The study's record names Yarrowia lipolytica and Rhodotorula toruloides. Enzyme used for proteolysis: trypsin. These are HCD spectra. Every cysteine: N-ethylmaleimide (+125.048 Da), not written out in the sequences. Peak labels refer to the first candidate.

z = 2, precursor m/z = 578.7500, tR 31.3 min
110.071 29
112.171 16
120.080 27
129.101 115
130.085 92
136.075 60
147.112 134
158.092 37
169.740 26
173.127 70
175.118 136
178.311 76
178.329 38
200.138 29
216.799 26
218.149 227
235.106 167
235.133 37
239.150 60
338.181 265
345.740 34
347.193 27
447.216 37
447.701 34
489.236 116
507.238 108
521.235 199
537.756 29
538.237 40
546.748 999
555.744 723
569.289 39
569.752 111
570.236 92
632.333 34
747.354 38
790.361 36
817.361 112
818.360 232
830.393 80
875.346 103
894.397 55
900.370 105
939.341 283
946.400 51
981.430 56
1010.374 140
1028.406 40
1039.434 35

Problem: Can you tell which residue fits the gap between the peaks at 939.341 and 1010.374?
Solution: The spacing of 71.033 matches alanine (A), whose residue mass is 71.037.

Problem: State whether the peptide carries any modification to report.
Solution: Affirmative: oxidation on M3.

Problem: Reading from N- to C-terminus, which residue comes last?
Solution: Lysine, i.e. K.

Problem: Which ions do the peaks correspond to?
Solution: y1 = 147.11 | y2 = 218.15 | y3 = 347.19 | y5 = 632.33 | y6 = 747.35 | y7 = 894.40 | y7 2+ = 447.70 | y8 2+ = 521.24 | b7 = 939.34 | b8 = 1010.37 | y1-H2O = 129.10 | y1-NH3 = 130.09 | y2-H2O = 200.14 | y7-CH4SO = 830.39 | y8-CH4SO 2+ = 489.24 | b7-CH4SO = 875.35 | a2 = 235.11 | precursor-CH4SO 2+ = 546.75 | precursor-H2O 2+ = 569.75 | precursor-NH3 2+ = 570.24 | imm(F) = 120.08

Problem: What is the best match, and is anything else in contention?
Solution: DFM(ox)DREEAK
ID confidence: 0.99
Other candidates: -

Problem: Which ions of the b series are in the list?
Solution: b7 and b8.